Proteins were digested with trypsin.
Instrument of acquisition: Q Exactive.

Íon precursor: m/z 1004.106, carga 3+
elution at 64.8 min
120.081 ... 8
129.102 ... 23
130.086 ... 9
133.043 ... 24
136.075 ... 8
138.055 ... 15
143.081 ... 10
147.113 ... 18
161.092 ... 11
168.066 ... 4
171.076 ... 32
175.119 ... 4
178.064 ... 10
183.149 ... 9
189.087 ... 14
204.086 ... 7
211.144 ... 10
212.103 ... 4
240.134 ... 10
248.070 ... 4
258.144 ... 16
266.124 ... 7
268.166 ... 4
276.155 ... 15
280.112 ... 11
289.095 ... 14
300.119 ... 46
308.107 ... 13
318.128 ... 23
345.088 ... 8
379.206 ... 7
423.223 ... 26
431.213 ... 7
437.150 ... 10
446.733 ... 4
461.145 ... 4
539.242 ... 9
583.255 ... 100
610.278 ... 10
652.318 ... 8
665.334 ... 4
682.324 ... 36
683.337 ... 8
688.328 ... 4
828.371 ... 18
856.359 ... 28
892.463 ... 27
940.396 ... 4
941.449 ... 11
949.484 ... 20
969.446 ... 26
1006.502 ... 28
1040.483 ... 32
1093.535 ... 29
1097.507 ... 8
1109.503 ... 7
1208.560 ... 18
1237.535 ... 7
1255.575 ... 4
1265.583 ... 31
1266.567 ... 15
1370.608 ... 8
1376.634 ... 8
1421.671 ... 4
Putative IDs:
  STELC[Carbamidomethyl]AGHLAGGTDSC[Carbamidomethyl]QGDSGGPLVC[Carbamidomethyl]FEK: confident
Monoisotopic mass: 3009.2903 Da; Matched intensity: 83%; Backbone bonds with an ion: 20 of 28; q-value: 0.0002; Order not fixed by the main ion series: S1-T2, C5-H8, G12-T13, S15-Q17, P23-L24
Peak annotations: Imm-F at 120.081, y1-H2O at 129.102, y1-NH3 at 130.086, Imm-C(cam) at 133.043, y1 at 147.113, a2 at 161.092, b2-H2O at 171.076, internal-PL-CO at 183.149, b2 at 189.087, internal-PL at 211.144, internal-GGP at 212.103, internal-SC[Carbamidomethyl] at 248.070, y2-H2O at 258.144, internal-AGH at 266.124, internal-GPL at 268.166, y2 at 276.155, internal-C[Carbamidomethyl]F-CO at 280.112, internal-C[Carbamidomethyl]Q at 289.095, b3-H2O at 300.119, internal-C[Carbamidomethyl]F at 308.107, b3 at 318.128, internal-AGHL at 379.206, y3 at 423.223, b4 at 431.213, internal-C[Carbamidomethyl]FE at 437.150, y7^2 at 446.733, internal-C[Carbamidomethyl]QGD at 461.145, y4 at 583.255, y5 at 682.324, a8 at 828.371, b8 at 856.359, y7 at 892.463, a9 at 941.449, y8 at 949.484, b9 at 969.446, y9 at 1006.502, b10 at 1040.483, y10 at 1093.535, b11 at 1097.507, y11 at 1208.560, b13 at 1255.575, y12 at 1265.583, b14 at 1370.608